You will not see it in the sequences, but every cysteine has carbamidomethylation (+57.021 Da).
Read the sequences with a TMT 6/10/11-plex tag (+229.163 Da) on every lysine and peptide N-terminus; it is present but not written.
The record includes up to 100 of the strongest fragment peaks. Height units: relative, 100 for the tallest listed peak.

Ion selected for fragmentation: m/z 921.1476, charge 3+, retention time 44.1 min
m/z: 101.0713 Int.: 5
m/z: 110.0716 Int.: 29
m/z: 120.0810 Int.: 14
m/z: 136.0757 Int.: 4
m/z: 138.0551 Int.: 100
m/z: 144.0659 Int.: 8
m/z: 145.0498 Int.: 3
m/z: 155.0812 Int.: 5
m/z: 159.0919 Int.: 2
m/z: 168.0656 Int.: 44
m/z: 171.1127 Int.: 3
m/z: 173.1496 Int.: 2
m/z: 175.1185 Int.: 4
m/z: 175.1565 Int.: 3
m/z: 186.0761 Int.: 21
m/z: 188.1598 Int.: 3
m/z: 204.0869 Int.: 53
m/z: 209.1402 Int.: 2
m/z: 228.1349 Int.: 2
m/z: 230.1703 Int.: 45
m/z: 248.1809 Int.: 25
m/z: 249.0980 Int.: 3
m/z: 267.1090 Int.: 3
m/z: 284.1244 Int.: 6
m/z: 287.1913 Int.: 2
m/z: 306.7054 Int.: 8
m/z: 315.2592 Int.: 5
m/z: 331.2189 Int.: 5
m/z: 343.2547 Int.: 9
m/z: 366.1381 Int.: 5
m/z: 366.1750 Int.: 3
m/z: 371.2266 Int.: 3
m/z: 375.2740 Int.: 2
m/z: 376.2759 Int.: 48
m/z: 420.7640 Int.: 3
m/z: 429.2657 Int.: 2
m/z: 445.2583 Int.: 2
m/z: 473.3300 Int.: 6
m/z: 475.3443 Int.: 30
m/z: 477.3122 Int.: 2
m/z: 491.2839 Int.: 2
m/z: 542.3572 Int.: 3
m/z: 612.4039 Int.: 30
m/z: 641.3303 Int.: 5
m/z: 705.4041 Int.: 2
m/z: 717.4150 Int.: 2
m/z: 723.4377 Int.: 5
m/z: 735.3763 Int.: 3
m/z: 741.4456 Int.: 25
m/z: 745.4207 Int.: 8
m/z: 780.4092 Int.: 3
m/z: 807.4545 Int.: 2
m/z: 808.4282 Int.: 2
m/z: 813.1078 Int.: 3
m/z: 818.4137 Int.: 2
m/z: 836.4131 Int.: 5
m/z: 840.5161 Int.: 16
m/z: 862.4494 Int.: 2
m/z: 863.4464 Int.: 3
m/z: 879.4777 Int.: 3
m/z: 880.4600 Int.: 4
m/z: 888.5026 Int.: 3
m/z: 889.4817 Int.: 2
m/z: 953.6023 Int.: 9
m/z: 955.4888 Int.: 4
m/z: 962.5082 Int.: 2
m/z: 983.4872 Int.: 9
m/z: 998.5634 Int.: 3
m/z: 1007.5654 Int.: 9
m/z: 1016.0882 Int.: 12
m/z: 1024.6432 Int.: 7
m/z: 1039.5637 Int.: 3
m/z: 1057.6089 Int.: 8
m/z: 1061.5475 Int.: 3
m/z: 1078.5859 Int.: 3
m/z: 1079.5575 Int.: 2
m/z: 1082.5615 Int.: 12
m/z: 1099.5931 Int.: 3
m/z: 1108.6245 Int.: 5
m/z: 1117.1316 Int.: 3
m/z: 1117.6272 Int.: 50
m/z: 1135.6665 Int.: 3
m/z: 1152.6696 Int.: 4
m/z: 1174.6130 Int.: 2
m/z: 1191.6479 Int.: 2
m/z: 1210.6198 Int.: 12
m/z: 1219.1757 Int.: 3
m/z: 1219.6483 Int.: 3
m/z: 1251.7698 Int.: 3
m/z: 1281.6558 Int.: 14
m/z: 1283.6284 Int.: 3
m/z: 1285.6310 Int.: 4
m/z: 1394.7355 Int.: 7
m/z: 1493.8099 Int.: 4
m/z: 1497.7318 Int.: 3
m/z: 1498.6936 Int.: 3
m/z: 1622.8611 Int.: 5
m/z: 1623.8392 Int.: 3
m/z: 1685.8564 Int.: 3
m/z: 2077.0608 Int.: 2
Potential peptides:
1. TN[+730.2644]STFVQALVEHVK: 90%
Mods: an N-glycan of composition HexNAc2Hex2 on N2; Elemental formula: C114[13C]8H199N23[15N]2O46; Monoisotopic mass: 2760.4210 Da; Share of listed intensity explained: 70%; Cleavages seen: 11 of 13; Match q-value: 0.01; Protein match: Prosaposin (PSAP, P07602); Taxon: Homo sapiens; Stretches of unproven order: S3-F5
Interpreted peaks:
y1 376.2759
y2 475.3443
y3 612.4039
y3²⁺ 306.7054
y4 741.4456
y4²⁺ 371.2266
y5 840.5161
y5²⁺ 420.7640
y6 953.6023
y7 1024.6432
y9 1251.7698
b1 331.2189
b2 445.2583
b5 780.4092
b6 879.4777
b8 1078.5859
b9 1191.6479
y4-H2O 723.4377
y8-NH3 1135.6665
b6-NH3 862.4494
b8-NH3 1061.5475
HexNAc fragment oxonium 138.0551
HexNAc fragment oxonium 144.0659
HexNAc-2H2O oxonium 168.0656
HexNAc-H2O oxonium 186.0761
HexNAc oxonium 204.0869
HexHexNAc oxonium 366.1381
Y1³⁺ 745.4207
Y2³⁺ 813.1078
Y0²⁺ 1016.0882
Y1²⁺ 1117.6272
Y2²⁺ 1219.1757
internal VQ 228.1349
internal EH-H2O 249.0980
internal EH 267.1090
internal VEH 366.1750
imm. Q 101.0713
imm. H 110.0716
imm. F 120.0810
tag ion 230.1703

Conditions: This sample is of Homo sapiens origin. Protein cleavage by trypsin. Acquisition: HCD on Q Exactive.